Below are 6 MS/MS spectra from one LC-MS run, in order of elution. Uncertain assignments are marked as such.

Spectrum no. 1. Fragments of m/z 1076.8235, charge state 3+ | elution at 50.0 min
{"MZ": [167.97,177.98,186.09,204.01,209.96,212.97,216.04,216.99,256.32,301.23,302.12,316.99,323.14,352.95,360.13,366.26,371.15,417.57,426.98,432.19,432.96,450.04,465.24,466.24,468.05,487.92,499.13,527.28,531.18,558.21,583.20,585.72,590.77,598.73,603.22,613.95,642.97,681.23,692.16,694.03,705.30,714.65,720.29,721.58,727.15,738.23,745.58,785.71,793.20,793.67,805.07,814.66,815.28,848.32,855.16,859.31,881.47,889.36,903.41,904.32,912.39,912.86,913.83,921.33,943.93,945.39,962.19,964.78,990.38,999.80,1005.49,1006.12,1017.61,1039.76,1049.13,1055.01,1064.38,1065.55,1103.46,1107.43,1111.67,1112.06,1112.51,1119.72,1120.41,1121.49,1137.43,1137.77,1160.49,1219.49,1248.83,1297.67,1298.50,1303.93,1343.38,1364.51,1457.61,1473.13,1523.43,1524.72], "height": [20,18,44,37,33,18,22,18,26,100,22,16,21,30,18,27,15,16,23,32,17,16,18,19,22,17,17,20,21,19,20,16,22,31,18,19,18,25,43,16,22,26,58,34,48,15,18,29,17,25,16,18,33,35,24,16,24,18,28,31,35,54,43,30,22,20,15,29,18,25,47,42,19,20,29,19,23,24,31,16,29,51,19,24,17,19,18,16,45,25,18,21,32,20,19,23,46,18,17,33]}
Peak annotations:
- 204.01: y2+
- 301.23: y3+
- 903.41: y9+
- 1103.46: y11+
- 1160.49: y12+
- 1297.67: y13+
- 1457.61: y14+
- 814.66: y16++
- 912.86: y18++
- 962.19: y19++
- 1005.49: y20++
- 1111.67: y22++
- 216.04: b2+
- 360.13: b4+
- 1107.43: b22++
- 186.09: y2-H2O+
- 583.20: y6-NH3+
- 990.38: b10-NH3+
- 1219.49: b12+ or y24++
Peptide candidates:
- SQGSSC[+57.0215]ALESPDSVPVGIC[+57.0215]HGSLSESQGNPGK (confidence 80%)

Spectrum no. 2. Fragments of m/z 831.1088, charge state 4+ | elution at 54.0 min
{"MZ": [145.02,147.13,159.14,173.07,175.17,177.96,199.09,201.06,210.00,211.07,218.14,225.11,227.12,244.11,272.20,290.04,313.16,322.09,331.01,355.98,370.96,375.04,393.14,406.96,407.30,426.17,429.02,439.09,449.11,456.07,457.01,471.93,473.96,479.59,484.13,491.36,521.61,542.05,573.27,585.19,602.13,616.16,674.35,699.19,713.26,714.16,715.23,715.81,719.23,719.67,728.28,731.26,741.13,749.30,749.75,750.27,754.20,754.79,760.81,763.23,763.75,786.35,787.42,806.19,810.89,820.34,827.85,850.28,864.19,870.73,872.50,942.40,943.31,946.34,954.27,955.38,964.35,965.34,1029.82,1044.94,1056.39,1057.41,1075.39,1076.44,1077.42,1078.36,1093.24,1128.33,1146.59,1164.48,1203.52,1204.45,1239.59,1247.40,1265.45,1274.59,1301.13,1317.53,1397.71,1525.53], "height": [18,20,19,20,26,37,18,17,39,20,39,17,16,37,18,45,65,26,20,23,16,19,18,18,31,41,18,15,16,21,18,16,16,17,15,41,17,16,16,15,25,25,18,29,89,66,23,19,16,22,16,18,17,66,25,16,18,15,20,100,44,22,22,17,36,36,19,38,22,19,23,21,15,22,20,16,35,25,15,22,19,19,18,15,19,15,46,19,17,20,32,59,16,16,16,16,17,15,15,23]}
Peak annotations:
- 147.13: y1+
- 218.14: y2+
- 331.01: y3+
- 491.36: y4+
- 749.30: y6+
- 850.28: y7+
- 964.35: y8+
- 1093.24: y9+
- 1164.48: y10+
- 1265.45: y11+
- 1397.71: b11+
- 699.19: b11++
- 1525.53: b13+
- 763.23: b13++
- 820.34: b14++
- 201.06: y2-NH3+
- 313.16: y3-H2O+
- 731.26: y6-H2O+
- 946.34: y8-H2O+
- 1075.39: y9-H2O+
- 1247.40: y11-H2O+
- 810.89: b14-H2O++
- 965.34: y8+ isotope
- 1076.44: y9-H2O+ isotope
Peptide candidates:
- [+57.0215]-TKC[+57.0215]DRWSGFSDGAIEC[+57.0215]ETAENTEEC[+57.0215]IAK (confidence 50%)
- TKC[+57.0215]DRWSGFSD[+57.0215]GAIEC[+57.0215]ETAENTEEC[+57.0215]IAK (confidence 5%)
- TKC[+57.0215]D[+57.0215]RWSGFSDGAIEC[+57.0215]ETAENTEEC[+57.0215]IAK (confidence 5%)

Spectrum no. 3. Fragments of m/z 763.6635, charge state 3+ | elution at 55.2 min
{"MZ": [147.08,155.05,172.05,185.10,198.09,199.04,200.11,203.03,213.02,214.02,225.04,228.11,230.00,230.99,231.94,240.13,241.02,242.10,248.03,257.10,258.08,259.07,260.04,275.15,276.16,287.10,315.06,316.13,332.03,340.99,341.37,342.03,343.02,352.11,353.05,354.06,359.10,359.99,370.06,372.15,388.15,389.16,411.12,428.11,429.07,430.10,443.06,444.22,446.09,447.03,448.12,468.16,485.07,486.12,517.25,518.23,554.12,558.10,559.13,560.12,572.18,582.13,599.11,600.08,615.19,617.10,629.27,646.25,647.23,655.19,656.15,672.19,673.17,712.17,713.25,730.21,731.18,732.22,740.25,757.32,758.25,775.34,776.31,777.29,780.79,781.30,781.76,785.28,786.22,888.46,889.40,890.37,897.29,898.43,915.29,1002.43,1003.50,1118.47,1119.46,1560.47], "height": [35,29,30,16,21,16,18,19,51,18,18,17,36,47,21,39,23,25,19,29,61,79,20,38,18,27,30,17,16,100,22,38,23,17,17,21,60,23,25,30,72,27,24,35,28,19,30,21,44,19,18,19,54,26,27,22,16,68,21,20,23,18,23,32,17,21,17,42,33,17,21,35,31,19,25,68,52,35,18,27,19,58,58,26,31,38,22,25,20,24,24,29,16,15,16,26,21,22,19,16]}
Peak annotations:
- 147.08: y1+
- 275.15: y2+
- 388.15: y3+
- 517.25: y4+
- 259.07: y4++
- 646.25: y5+
- 775.34: y6+
- 888.46: y7+
- 1002.43: y8+
- 780.79: y13++
- 230.99: b2+
- 359.10: b3+
- 446.09: b4+
- 617.10: b6+
- 730.21: b7+
- 257.10: y2-H2O+
- 258.08: y2-NH3+
- 629.27: y5-NH3+
- 757.32: y6-H2O+
- 213.02: b2-H2O+
- 428.11: b4-H2O+
- 485.07: b5-H2O+
- 599.11: b6-H2O+
- 713.25: b7-NH3+
- 203.03: a2+
- 389.16: y3+ isotope
- 1003.50: y8+ isotope
Peptide candidates:
- C[+39.9949]SQSGNLPGC[+57.0215]QDNLEEELQK (confidence 75%)

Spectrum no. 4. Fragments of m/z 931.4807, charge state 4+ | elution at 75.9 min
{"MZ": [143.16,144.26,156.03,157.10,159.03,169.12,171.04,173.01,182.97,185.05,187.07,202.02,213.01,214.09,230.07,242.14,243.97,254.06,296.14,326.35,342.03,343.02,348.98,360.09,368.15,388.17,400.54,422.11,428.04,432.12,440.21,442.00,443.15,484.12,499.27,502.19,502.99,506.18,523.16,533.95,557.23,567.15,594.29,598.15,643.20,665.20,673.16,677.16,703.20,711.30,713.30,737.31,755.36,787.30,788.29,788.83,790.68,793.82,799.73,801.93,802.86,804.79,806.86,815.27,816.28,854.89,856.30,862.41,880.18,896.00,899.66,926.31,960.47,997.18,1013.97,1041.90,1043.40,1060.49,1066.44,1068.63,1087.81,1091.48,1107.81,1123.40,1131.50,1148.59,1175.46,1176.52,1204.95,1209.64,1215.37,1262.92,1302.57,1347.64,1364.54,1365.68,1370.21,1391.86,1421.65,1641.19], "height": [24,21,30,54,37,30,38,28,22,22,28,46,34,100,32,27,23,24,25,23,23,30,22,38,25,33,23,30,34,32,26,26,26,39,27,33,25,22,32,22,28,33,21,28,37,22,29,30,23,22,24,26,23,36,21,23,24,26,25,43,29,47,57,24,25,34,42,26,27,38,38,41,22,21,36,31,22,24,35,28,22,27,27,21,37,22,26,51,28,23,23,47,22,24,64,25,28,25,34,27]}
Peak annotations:
- 213.01: y2+
- 360.09: y3+
- 1421.65: y13+
- 711.30: y13++
- 896.00: y17++
- 960.47: y18++
- 1041.90: y19++
- 1091.48: y20++
- 1148.59: y21++
- 1176.52: y22++
- 1204.95: y23++
- 1262.92: y24++
- 185.05: b2+
- 815.27: b8+
- 1087.81: b22++
- 342.03: y3-H2O+
- 254.06: b3-H2O+
- 368.15: b4-H2O+
- 157.10: a2+
- 243.97: a3+
Peptide candidates:
- AISNNEADAVTLDGGLVYEAGLKPNNLKPVVAEFHG (confidence 90%)

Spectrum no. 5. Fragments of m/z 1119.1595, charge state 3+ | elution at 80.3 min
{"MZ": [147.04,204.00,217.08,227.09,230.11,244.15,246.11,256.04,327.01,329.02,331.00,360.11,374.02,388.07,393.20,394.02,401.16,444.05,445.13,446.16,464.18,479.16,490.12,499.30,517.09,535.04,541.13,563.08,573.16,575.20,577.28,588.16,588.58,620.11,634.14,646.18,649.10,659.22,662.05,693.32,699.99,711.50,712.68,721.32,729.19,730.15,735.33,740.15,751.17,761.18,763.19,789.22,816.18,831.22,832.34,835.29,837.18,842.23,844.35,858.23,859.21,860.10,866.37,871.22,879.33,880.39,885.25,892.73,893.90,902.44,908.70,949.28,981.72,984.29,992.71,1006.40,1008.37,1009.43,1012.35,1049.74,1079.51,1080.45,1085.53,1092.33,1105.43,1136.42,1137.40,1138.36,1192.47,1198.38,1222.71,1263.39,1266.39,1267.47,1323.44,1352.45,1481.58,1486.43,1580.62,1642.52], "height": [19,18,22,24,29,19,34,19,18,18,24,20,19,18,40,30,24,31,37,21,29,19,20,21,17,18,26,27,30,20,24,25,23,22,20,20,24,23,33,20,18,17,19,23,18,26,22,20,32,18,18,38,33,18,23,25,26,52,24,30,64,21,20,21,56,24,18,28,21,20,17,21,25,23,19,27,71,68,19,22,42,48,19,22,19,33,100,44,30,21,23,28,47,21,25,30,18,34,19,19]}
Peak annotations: none made
Peptide candidates: no peptide assigned

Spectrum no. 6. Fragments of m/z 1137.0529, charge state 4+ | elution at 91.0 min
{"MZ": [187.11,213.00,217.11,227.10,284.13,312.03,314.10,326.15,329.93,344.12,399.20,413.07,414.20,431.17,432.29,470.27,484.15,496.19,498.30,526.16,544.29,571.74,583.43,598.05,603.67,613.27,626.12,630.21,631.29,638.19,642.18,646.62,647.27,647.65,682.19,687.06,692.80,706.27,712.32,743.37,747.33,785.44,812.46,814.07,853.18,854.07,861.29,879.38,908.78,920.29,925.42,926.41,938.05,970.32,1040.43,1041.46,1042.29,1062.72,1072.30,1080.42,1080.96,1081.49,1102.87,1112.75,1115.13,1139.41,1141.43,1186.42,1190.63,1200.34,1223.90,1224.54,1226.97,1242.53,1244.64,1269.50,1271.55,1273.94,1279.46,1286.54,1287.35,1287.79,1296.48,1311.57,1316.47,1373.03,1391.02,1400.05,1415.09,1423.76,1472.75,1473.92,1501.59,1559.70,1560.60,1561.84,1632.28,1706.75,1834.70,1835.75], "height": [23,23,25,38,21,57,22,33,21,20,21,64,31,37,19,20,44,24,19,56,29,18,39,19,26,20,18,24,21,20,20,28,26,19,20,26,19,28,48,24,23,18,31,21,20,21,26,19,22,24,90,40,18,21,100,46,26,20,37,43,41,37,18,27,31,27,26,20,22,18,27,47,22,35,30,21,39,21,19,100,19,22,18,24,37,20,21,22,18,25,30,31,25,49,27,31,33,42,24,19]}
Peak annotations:
- 484.15: y4+
- 583.43: y5+
- 712.32: y6+
- 925.42: y8+
- 1040.43: y9+
- 1139.41: y10+
- 1286.54: y11+
- 1472.75: y12+
- 1559.70: y13+
- 1706.75: y14+
- 854.07: y14++
- 1834.70: y15+
- 1080.42: y18++
- 1223.90: y20++
- 1316.47: y22++
- 1423.76: y24++
- 217.11: b2+
- 431.17: b4+
- 544.29: b5+
- 1141.43: b11+
- 571.74: b11++
- 1501.59: b14+
- 613.27: b6-H2O+
- 1242.53: b12+ or b23++
- 926.41: y8+ isotope
- 1041.46: y9+ isotope
- 1287.35: y11+ isotope
- 1560.60: y13+ isotope
- 1835.75: y15+ isotope
Peptide candidates:
- DTLTISGKPEVTC[+57.0215]VVVDVGQD[+57.0215]DPEVQFSWFVDNVEVHTAR (confidence 30%)
- DTLTISGKPEVTC[+57.0215]VVVDVGQDD[+57.0215]PEVQFSWFVDNVEVHTAR (confidence 30%)

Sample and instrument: Digestion of the proteins employed trypsin. Peptides were fragmented with HCD. Fragments were measured at unit resolution, so match them within 0.5 m/z.